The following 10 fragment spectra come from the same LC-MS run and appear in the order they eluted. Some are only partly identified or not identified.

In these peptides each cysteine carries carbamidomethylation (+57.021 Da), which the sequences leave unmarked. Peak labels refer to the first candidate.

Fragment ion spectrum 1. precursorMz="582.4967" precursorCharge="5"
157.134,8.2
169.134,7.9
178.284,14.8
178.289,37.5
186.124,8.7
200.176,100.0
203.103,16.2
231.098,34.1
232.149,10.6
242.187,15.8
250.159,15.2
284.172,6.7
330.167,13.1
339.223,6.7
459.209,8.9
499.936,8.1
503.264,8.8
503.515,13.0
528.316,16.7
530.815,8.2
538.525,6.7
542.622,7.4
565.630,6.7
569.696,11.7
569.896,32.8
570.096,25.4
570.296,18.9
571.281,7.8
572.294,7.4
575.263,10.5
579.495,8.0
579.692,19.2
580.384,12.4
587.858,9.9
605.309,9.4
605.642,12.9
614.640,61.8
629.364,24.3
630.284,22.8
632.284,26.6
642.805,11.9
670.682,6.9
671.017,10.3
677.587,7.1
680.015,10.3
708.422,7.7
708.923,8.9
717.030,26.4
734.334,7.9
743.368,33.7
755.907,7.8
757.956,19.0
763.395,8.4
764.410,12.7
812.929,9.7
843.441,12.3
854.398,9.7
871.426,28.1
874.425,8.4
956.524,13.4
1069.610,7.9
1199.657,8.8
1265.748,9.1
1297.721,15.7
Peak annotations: 284.172 (y2+) | 630.284 (y4+) | 743.368 (y5+) | 871.426 (y6+) | 642.805 (y10++) | 717.030 (y18+++) | 575.263 (b5+) | 632.284 (b6+) | 763.395 (b14++) | 812.929 (b15++) | 614.640 (b17+++) | 680.015 (b19+++) | 854.398 (y6-NH3+) | 569.696 (p-CH4SO^5) | 569.896 (p-CH4SO^5 isotope) | 570.096 (p-CH4SO^5 2nd isotope) | 570.296 (p-CH4SO^5 3rd isotope)
Ranking:
* RM[Oxidation]EAAGKPTDKPNLVCGPVQICWHK, highly likely, 90%
Modifications: oxidation on M2 | Chemical formula: C125H202N38O36S3 | Intensity explained: 35%

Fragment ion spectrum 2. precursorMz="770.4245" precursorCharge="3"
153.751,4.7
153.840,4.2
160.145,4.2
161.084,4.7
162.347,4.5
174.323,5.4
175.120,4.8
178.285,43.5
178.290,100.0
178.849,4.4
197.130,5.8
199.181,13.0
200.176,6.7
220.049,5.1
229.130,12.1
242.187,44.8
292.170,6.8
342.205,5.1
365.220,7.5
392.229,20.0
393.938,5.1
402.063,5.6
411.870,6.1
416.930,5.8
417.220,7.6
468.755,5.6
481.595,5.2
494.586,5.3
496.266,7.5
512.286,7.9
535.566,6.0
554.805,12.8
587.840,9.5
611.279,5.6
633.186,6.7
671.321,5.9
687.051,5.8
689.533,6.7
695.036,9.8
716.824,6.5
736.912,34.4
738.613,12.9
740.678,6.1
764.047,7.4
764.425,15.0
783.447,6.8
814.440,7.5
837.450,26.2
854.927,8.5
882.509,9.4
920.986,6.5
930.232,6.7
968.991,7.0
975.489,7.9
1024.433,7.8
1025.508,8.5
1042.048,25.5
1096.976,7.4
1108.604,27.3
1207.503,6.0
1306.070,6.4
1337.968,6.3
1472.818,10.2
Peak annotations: 512.286 (y4+) | 882.509 (y8+) | 1108.604 (y10+) | 554.805 (y10++) | 1472.818 (y14+) | 736.912 (y14++) | 1042.048 (y19++) | 695.036 (y19+++) | 342.205 (b3+) | 837.450 (b7+) | 496.266 (b9++) | 814.440 (b15++) | 199.181 (a2+) | 764.425 (p-H2O+++) | 365.220 (PGPL internal)
Ranking:
* LIDKTEHPGPLPETVVAHLDK, highly likely, 90%
Modifications: none | Chemical formula: C104H169N27O32 | Intensity explained: 31% | Organism: Escherichia coli

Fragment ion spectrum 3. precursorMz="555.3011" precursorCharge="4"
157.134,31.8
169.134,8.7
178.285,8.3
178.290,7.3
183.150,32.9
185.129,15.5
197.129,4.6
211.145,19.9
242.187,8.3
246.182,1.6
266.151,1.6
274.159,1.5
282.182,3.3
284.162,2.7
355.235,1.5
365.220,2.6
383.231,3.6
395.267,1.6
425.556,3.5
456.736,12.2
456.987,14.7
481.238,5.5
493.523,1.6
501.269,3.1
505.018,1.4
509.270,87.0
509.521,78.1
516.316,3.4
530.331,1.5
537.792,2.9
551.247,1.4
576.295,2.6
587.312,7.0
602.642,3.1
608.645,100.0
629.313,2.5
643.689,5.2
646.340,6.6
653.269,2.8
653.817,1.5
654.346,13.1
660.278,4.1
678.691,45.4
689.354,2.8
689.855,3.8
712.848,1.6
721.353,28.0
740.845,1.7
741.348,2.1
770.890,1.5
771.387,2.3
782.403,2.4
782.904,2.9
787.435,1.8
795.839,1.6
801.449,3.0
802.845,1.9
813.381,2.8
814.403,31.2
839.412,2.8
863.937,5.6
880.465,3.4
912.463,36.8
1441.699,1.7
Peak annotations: 501.269 (y5+) | 629.313 (y11++) | 1441.699 (y13+) | 721.353 (y13++) | 481.238 (y13+++) | 770.890 (y14++) | 814.403 (y15++) | 863.937 (y16++) | 576.295 (y16+++) | 912.463 (y17++) | 608.645 (y17+++) | 646.340 (y18+++) | 678.691 (y19+++) | 509.270 (y19++++) | 185.129 (b2+) | 282.182 (b3+) | 395.267 (b4+) | 689.354 (y13-CH4SO++) | 782.403 (y15-CH4SO++) | 880.465 (y17-CH4SO++) | 157.134 (a2+) | 169.134 (PV-CO internal) | 183.150 (LP-CO internal) | 197.129 (PV internal) | 211.145 (LP internal) | 266.151 (PVS-H2O internal) | 284.162 (PVS internal) | 383.231 (PVSV internal) | 509.521 (y19++++ isotope) | 689.855 (y13-CH4SO++ isotope) | 771.387 (y14++ isotope) | 782.904 (y15-CH4SO++ isotope)
Ranking:
* ALPLPVSVPSHCALM[Oxidation]KPAADK, highly likely, 90%
Modifications: oxidation on M15 | Chemical formula: C98H164N26O28S2 | Intensity explained: 82% | Organism: Escherichia coli

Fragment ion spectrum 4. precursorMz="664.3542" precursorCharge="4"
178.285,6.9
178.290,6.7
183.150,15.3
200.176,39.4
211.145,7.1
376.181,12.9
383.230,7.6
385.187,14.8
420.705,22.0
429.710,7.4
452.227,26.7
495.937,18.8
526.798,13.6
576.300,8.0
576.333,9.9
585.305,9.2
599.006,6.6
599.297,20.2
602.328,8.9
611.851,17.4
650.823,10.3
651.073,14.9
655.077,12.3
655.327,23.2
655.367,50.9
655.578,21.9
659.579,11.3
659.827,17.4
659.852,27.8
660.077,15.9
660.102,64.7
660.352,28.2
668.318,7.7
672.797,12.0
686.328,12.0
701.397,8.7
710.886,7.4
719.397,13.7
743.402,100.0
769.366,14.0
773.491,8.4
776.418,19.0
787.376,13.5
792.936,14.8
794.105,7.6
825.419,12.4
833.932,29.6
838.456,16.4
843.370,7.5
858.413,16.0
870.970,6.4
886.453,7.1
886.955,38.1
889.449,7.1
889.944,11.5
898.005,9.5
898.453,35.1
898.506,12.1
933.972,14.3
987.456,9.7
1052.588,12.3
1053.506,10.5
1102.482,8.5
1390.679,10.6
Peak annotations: 773.491 (y7+) | 743.402 (y13++) | 495.937 (y13+++) | 792.936 (y14++) | 898.005 (y16++) | 599.006 (y16+++) | 585.305 (b11++) | 843.370 (b8-NH3+) | 1053.506 (b10-NH3+) | 576.300 (b11-H2O++) | 659.852 (p-H2O++++) | 660.102 (p-NH3++++) | 660.352 (p-NH3++++ isotope) | 898.506 (y16++ isotope)
Ranking:
* QM[Oxidation]QVGGKDPLVPEENDKTTVIALR, about even, 60%
Looks chimeric with: HSQVFSTAEDNQSAVTIHVLQGER, 4+, precursor 664.08. Ions: 452.227 (b4+) | 599.297 (b5+) | 602.328 (y5+) | 686.328 (b6+) | 701.397 (y6+) | 787.376 (b7+) | 838.456 (y7+) | 858.413 (b8+) | 987.456 (b9+) | 1052.588 (y9+) | 1102.482 (b10+)

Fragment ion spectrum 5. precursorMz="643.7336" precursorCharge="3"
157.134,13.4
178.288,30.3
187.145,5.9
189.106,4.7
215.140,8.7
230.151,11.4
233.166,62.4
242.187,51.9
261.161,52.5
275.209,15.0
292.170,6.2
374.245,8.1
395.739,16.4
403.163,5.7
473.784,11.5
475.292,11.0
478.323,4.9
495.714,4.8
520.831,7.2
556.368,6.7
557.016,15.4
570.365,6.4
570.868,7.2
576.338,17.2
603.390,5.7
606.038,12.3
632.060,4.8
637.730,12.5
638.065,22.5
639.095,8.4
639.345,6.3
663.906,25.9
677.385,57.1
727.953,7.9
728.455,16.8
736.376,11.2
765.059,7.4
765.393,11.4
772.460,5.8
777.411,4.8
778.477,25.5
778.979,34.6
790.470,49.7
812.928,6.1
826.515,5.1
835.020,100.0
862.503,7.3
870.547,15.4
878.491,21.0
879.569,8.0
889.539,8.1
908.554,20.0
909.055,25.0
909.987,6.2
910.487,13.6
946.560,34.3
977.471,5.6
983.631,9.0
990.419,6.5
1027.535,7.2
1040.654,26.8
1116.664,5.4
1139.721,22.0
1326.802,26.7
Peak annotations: 275.209 (y2+) | 576.338 (y5+) | 677.385 (y6+) | 790.470 (y7+) | 395.739 (y7++) | 889.539 (y8+) | 946.560 (y9+) | 473.784 (y9++) | 1116.664 (y11+) | 1326.802 (y13+) | 663.906 (y13++) | 778.477 (y15++) | 835.020 (y16++) | 557.016 (y16+++) | 908.554 (y17++) | 606.038 (y17+++) | 261.161 (b2+) | 374.245 (b3+) | 475.292 (b4+) | 603.390 (b5+) | 870.547 (b8+) | 983.631 (b9+) | 1040.654 (b10+) | 520.831 (b10++) | 1139.721 (b11+) | 570.365 (b11++) | 727.953 (b14++) | 772.460 (y7-H2O+) | 233.166 (a2+) | 637.730 (p-H2O+++) | 187.145 (LT-CO internal) | 215.140 (LT internal) | 230.151 (TK internal) | 570.868 (b11++ isotope) | 638.065 (p-H2O+++ isotope) | 778.979 (y15++ isotope) | 909.055 (y17++ isotope)
Ranking:
* LFLTKPLGIGVLTTAEKK, almost certain, 99%
Modifications: none | Chemical formula: C91H157N21O24 | Intensity explained: 74% | Organism: Escherichia coli

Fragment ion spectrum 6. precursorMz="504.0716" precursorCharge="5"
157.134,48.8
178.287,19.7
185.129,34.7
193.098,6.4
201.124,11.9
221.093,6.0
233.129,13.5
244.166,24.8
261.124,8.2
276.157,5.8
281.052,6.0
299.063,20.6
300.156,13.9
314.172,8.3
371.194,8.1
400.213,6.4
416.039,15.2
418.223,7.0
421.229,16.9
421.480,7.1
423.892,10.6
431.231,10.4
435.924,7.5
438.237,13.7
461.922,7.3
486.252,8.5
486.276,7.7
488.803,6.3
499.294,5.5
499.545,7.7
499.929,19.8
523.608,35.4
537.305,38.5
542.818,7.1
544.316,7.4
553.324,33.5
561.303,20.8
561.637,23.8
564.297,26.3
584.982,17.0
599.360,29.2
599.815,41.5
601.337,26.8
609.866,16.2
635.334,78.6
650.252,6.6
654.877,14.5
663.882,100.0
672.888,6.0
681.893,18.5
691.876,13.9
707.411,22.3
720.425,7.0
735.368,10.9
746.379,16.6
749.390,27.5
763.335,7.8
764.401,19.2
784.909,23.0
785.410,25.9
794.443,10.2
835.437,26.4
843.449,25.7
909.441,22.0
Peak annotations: 735.368 (y6+) | 486.252 (y8++) | 564.297 (y10++) | 599.815 (y11++) | 400.213 (y11+++) | 635.334 (y12++) | 423.892 (y12+++) | 691.876 (y13++) | 749.390 (y14++) | 499.929 (y14+++) | 784.909 (y15++) | 523.608 (y15+++) | 561.303 (y16+++) | 584.982 (y17+++) | 221.093 (b2+) | 431.231 (b4+) | 544.316 (b5+) | 601.337 (b6+) | 764.401 (b7+) | 835.437 (b8+) | 193.098 (a2+) | 300.156 (LAD internal) | 371.194 (ALAD internal) | 561.637 (y16+++ isotope) | 785.410 (y15++ isotope)
Ranking:
* YGLPIGYALADIAAGVHVHAHNTR, almost certain, 99%
Modifications: none | Chemical formula: C114H174N34O31 | Intensity explained: 43% | Organism: Escherichia coli

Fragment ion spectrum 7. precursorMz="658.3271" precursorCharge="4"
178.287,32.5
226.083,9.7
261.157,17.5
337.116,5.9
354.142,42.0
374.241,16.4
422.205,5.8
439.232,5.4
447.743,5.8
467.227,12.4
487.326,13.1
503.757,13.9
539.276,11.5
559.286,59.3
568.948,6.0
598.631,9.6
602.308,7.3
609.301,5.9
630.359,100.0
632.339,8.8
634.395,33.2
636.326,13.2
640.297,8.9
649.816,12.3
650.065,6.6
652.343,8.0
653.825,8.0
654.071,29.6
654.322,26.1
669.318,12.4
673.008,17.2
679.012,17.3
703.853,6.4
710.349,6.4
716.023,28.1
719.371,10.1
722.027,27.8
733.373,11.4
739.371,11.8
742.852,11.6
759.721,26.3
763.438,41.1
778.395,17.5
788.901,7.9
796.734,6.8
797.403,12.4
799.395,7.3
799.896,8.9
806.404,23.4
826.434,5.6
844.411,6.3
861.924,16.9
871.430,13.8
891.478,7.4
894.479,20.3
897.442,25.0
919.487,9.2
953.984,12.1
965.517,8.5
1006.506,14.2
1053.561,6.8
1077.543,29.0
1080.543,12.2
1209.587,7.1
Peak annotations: 733.373 (y11++) | 797.403 (y12++) | 861.924 (y13++) | 897.442 (y14++) | 598.631 (y14+++) | 953.984 (y15++) | 636.326 (y15+++) | 679.012 (y16+++) | 722.027 (y17+++) | 759.721 (y18+++) | 226.083 (b2+) | 354.142 (b3+) | 467.227 (b4+) | 337.116 (b3-NH3+) | 439.232 (a4+) | 653.825 (p-H2O++++) | 654.071 (p-NH3++++) | 654.322 (p-NH3++++ isotope)
Ranking:
* [Gln->pyro-Glu]-QNQLEQLAEQYDELKHEFEKK, highly likely, 90%
Modifications: cyclisation to pyroglutamate on the N-terminus | Chemical formula: C116H176N30O40 | Intensity explained: 30% | Organism: Escherichia coli
Looks chimeric with: IIHPMGEIDAMEFLINK, 3+, precursor 657.68. Ions: 261.157 (y2+) | 374.241 (y3+) | 487.326 (y4+) | 634.395 (y5+) | 763.438 (y6+) | 778.395 (b7+) | 891.478 (b8+) | 894.479 (y7+) | 965.517 (y8+) | 1006.506 (b9+) | 1077.543 (b10+) | 1080.543 (y9+)

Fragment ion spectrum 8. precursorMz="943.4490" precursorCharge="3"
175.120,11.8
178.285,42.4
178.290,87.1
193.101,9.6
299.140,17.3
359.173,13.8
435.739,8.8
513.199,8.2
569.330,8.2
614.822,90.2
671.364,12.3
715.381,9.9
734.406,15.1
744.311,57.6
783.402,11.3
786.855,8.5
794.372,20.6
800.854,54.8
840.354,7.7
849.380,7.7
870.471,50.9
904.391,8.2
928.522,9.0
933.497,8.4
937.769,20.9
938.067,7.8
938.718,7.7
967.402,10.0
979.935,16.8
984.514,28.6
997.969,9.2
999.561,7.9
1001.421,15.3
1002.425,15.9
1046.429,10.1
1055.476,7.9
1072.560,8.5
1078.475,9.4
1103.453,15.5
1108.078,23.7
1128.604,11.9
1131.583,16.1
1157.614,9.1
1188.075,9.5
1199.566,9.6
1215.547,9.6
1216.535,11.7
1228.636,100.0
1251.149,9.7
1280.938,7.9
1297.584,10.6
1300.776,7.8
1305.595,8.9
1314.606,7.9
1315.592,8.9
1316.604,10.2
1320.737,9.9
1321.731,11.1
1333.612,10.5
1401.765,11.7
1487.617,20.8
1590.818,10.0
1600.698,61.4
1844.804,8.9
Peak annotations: 175.120 (y1+) | 870.471 (y7+) | 435.739 (y7++) | 984.514 (y8+) | 1131.583 (y9+) | 1228.636 (y10+) | 614.822 (y10++) | 671.364 (y11++) | 1078.475 (b9+) | 1487.617 (b12+) | 744.311 (b12++) | 1600.698 (b13+) | 800.854 (b13++) | 849.380 (b14++) | 1844.804 (b15+) | 979.935 (b16++) | 937.769 (p-NH3+++) | 359.173 (PFN internal)
Ranking:
* NFQFASHM[Oxidation]VM[Oxidation]FDLPFNPDLLEQR, highly likely, 90%
Modifications: oxidation on M8 and oxidation on M10 | Chemical formula: C128H186N32O37S2 | Intensity explained: 50% | Organism: Escherichia coli

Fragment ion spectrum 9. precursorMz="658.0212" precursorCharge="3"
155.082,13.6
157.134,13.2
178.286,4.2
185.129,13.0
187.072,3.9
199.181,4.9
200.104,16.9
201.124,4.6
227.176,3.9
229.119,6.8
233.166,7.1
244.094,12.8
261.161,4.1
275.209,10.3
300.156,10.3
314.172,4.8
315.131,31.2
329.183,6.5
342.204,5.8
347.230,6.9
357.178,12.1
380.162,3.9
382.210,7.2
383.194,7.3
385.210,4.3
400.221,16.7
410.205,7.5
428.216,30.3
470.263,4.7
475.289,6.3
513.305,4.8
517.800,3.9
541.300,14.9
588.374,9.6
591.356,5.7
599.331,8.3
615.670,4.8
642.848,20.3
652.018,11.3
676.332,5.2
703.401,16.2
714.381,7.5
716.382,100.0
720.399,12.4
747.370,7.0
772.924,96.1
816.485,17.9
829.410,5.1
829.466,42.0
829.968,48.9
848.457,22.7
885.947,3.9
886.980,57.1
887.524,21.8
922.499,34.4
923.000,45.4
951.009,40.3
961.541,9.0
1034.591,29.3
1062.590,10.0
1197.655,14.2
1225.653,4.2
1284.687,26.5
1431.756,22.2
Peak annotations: 275.209 (y2+) | 475.289 (y4+) | 588.374 (y5+) | 703.401 (y6+) | 816.485 (y7+) | 887.524 (y8+) | 1034.591 (y9+) | 517.800 (y9++) | 1197.655 (y10+) | 599.331 (y10++) | 1284.687 (y11+) | 642.848 (y11++) | 1431.756 (y12+) | 716.382 (y12++) | 772.924 (y13++) | 829.466 (y14++) | 886.980 (y15++) | 922.499 (y16++) | 951.009 (y17++) | 200.104 (b3+) | 315.131 (b4+) | 428.216 (b5+) | 541.300 (b6+) | 410.205 (b5-H2O+) | 400.221 (a5+) | 513.305 (a6+) | 652.018 (p-H2O+++) | 157.134 (AL-CO internal) | 185.129 (AL internal) | 187.072 (AD internal) | 199.181 (LI-CO internal) | 201.124 (DL-CO internal) | 227.176 (LI internal) | 229.119 (DL internal) | 233.166 (IF-CO internal) | 244.094 (GAD internal) | 261.161 (IF internal) | 300.156 (ADL internal) | 314.172 (LAE internal) | 329.183 (AEK internal) | 342.204 (DLI internal) | 357.178 (GADL internal) | 829.968 (y14++ isotope) | 923.000 (y16++ isotope)
Ranking:
* AGADLIFSYFALDLAEKK, almost certain, 99%
Modifications: none | Chemical formula: C93H142N20O27 | Intensity explained: 86% | Organism: Escherichia coli

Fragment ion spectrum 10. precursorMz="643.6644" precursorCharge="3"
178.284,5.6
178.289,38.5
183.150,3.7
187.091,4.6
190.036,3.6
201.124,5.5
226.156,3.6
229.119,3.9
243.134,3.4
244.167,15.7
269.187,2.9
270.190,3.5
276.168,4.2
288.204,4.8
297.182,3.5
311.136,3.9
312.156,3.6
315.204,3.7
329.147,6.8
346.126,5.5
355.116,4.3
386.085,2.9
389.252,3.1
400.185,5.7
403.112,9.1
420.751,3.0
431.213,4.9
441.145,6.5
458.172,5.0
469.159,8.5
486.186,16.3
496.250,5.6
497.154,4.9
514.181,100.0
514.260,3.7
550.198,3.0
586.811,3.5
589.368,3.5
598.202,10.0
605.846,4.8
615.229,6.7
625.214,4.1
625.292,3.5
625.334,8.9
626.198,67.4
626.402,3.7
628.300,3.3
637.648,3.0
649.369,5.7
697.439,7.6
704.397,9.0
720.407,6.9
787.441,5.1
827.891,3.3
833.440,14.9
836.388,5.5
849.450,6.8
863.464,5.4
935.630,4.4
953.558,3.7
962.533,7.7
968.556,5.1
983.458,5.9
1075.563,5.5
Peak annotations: 276.168 (y2+) | 389.252 (y3+) | 589.368 (y5+) | 704.397 (y6+) | 833.440 (y7+) | 836.388 (b7+) | 983.458 (b8+)
Ranking:
* MFDSLIEFIEDSLITR, highly likely, 90%
Modifications: none | Chemical formula: C87H137N19O28S | Intensity explained: 9% | Organism: Escherichia coli

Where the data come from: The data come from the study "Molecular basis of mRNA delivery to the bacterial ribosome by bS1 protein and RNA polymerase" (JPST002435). Organism of origin: Escherichia coli. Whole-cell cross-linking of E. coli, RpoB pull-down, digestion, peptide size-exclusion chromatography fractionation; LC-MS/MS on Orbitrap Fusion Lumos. The digesting enzyme was trypsin. Acquisition: HCD on Orbitrap Fusion Lumos.